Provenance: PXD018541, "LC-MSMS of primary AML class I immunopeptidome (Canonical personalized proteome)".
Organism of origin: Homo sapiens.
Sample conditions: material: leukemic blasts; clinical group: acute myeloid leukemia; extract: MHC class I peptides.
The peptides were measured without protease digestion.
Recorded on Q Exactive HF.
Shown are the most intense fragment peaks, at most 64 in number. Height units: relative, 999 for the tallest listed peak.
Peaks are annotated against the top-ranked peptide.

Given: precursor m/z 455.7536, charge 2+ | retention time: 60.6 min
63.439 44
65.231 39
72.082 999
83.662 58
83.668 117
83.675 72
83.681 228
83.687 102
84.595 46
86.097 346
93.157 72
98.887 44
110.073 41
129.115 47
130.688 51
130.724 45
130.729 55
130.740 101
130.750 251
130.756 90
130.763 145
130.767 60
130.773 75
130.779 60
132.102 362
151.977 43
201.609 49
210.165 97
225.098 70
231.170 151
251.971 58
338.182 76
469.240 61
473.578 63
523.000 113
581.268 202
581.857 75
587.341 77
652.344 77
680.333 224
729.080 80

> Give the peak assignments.
y1 = 132.102, y2 = 231.170, b2 = 225.098, b3 = 338.182, b6 = 581.268, b7 = 680.333, a7 = 652.344, imm V = 72.082, imm L/I = 86.097, imm H = 110.073

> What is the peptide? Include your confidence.
SHIGDAVVI (0.99)

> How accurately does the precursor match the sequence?
We calculate m/z 455.7533, so the error is +0.7 ppm.

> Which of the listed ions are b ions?
b2, b3, b6 and b7.

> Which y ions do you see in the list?
y1 and y2.